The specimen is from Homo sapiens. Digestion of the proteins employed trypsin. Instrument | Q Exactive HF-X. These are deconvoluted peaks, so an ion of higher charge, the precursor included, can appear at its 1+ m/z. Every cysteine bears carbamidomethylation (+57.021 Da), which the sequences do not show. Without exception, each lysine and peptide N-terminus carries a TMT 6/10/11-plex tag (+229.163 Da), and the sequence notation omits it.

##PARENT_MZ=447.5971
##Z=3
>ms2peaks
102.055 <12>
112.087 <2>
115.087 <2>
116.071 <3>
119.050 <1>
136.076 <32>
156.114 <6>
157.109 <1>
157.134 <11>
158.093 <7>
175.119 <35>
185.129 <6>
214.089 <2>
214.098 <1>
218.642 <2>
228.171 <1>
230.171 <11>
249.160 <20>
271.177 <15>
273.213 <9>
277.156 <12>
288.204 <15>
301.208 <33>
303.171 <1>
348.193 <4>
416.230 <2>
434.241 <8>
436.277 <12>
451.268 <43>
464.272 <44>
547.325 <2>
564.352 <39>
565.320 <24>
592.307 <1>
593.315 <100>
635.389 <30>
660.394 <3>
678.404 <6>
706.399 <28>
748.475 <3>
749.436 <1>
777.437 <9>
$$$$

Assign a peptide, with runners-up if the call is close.
AYELALYLR [99%]

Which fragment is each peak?
102.06 = E immonium, 112.09 = R-NH3 immonium, 136.08 = Y immonium, 157.11 = y1-H2O, 157.13 = internal LA-CO, 158.09 = y1-NH3, 175.12 = y1, 185.13 = internal LA, 230.17 = intact tag, 249.16 = internal LY-CO, 271.18 = y2-NH3, 273.21 = a1, 277.16 = internal LY, 288.20 = y2, 301.21 = b1, 348.19 = internal ALY, 434.24 = y3-NH3, 436.28 = a2, 451.27 = y3, 464.27 = b2, 547.33 = y4-NH3, 564.35 = y4, 565.32 = a3, 593.32 = b3, 635.39 = y5, 678.40 = a4, 706.40 = b4, 748.48 = y6, 749.44 = a5, 777.44 = b5

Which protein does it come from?
Isoform IIb of Profilin-2 (PFN2, P35080-2), residues 128 to 136.

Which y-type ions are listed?
y1, y2, y3, y4, y5 and y6.

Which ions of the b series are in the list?
b1, b2, b3, b4 and b5.